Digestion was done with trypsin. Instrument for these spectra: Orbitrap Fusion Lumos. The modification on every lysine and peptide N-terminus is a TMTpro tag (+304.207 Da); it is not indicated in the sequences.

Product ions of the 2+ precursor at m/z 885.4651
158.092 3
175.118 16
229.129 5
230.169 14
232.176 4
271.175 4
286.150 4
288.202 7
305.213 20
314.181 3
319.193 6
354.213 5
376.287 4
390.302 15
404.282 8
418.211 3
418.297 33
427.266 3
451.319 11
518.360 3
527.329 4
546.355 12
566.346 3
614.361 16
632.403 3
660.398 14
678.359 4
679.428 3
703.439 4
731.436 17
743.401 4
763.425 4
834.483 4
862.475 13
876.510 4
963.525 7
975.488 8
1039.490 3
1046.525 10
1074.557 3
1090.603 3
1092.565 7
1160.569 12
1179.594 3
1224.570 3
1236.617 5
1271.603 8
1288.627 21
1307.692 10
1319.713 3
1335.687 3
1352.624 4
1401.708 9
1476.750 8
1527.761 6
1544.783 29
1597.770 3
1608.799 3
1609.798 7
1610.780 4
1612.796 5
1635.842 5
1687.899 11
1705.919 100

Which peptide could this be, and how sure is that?
#1 LQNAMTESGVM(ox)LR, 99%

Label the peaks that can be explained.
158.092: y1-NH3, 175.118: y1, 271.175: y2-NH3, 288.202: y2, 305.213: cleaved tag, 390.302: a1, 418.211: y3-NH3, 418.297: b1, 518.360: a2, 527.329: y5-CH4SO, 546.355: b2, 614.361: y6-CH4SO, 632.403: a3, 660.398: b3, 678.359: y6, 703.439: a4, 731.436: b4, 743.401: y7-CH4SO, 834.483: a5, 862.475: b5, 963.525: b6, 975.488: y9-CH4SO, 1039.490: y9, 1046.525: y10-CH4SO, 1074.557: b7-H2O, 1092.565: b7, 1160.569: y11-CH4SO, 1179.594: b8, 1224.570: y11, 1236.617: b9, 1288.627: y12-CH4SO, 1307.692: a10, 1335.687: b10, 1352.624: y12